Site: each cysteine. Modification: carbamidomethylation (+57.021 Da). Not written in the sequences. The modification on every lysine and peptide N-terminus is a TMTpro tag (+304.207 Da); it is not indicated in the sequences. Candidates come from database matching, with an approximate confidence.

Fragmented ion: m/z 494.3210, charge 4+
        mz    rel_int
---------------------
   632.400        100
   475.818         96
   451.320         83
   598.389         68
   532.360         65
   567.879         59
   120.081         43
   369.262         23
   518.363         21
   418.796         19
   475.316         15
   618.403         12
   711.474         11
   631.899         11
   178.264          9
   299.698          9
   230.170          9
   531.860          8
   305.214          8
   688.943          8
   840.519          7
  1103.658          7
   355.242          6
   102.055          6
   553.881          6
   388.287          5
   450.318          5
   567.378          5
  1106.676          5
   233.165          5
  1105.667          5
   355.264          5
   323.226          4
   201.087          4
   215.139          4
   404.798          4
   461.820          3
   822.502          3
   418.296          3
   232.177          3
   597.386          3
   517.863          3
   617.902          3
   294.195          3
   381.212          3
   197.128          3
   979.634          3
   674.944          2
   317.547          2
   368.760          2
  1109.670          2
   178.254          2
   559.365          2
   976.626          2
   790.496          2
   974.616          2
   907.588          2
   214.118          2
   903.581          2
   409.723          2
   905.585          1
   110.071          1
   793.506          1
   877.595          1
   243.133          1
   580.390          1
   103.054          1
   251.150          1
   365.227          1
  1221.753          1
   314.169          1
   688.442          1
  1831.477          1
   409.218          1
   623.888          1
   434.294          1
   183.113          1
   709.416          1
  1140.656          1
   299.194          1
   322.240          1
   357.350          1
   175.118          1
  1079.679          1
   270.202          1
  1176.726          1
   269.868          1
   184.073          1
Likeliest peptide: KVNLAELFK (99%)
Mods: only the fixed ones; Precursor mass error: +2.7 ppm; Bond coverage: 8 of 8; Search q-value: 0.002; Neutral mass: 1973.255 Da; Order not shown by the fragments: none
Identified fragments: immonium E = 102.055 | immonium F = 120.081 | internal AE = 201.087 | internal VN = 214.118 | internal EL-CO = 215.139 | internal EL = 243.133 | y2(2+) = 299.698 | whole tag = 305.214 | internal LAE = 314.169 | b1(2+) = 369.262 | b2(2+) = 418.796 | y1-NH3 = 434.294 | y1 = 451.320 | b3(2+) = 475.818 | b4(2+) = 532.360 | b5-NH3(2+) = 559.365 | b5(2+) = 567.879 | y2 = 598.389 | b6-NH3(2+) = 623.888 | b6(2+) = 632.400 | b7(2+) = 688.943 | y3 = 711.474 | y4-H2O = 822.502 | y4 = 840.519

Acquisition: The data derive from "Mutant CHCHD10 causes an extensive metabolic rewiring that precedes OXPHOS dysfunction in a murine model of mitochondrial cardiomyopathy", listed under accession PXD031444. Sample: Mus musculus. Recorded for this sample: material: heart. The enzyme used for digestion was trypsin. Note that the data were acquired on Orbitrap Fusion Lumos with HCD fragmentation.